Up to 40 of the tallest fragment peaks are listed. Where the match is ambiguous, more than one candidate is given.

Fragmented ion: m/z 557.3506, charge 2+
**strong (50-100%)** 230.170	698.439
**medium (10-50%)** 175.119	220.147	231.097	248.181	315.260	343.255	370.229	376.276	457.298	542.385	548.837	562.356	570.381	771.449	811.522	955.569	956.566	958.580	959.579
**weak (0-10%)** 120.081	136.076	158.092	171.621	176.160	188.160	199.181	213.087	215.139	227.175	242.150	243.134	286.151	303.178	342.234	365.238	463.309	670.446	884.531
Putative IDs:
- (tmt)-LNLQLQR: firm
Mods: a TMT 6/10/11-plex tag on the N-terminus | Matched intensity: 48% | Backbone bonds with an ion: 6 of 6 | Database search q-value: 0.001 | From protein: Intermembrane lipid transfer protein VPS13D (VPS13D, Q5THJ4) | Position in protein: 499-505 | Taxon: Homo sapiens | Observed mass: 1112.687 Da | Order taken from the database: none
Marked peaks: 158.092 (y1-NH3), 175.119 (y1), 230.170 (whole tag), 286.151 (y2-NH3), 303.178 (y2), 315.260 (a1), 343.255 (b1), 457.298 (b2), 542.385 (a3), 548.837 (precursor-NH3++), 570.381 (b3), 670.446 (a4), 698.439 (b4), 771.449 (y6), 811.522 (b5)

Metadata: The analysed material came from Homo sapiens. Sample conditions: material: lung tissue; clinical group: never-smoker lung adenocarcinoma without EGFR or ALK alteration; extract: tryptic peptides, high-pH reversed-phase fraction, global proteome; fraction: 16. Enzymatic digestion was performed using trypsin. Instrument: Q Exactive; fragmentation: HCD.